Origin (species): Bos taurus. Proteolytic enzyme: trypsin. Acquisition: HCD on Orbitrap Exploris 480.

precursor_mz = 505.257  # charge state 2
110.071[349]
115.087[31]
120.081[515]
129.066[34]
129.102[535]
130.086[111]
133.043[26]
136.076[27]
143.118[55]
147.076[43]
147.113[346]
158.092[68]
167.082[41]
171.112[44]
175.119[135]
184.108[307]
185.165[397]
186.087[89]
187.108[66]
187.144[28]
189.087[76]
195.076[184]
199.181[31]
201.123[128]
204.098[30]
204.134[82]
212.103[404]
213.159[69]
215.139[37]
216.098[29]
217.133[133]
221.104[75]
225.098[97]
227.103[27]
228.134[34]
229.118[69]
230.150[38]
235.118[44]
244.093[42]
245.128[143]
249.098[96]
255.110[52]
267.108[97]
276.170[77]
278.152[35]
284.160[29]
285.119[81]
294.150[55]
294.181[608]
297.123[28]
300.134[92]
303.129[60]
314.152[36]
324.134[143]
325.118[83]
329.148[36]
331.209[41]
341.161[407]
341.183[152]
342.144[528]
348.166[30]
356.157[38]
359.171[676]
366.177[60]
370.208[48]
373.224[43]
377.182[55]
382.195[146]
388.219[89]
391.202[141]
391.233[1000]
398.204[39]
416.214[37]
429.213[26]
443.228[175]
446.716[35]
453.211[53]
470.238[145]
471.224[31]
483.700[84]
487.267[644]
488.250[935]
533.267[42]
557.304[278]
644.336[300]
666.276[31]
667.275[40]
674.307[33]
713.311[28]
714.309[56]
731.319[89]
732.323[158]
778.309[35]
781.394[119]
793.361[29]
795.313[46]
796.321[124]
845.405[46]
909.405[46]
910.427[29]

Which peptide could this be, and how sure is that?
1) VEHSPEGVR, probability 99%

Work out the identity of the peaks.
110.071: imm H, 644.336: y6, 557.304: y5, 443.228: y4-NH3, 382.195: y7-H2O++, 391.202: y7++, 175.119: y1, 201.123: a2, 781.394: y7, 229.118: b2, 158.092: y1-NH3, 366.177: b3, 453.211: b4, 331.209: y3, 446.716: y8-H2O++, 348.166: b3-H2O

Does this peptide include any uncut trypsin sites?
No.

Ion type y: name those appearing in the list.
y1, y3, y5, y6 and y7.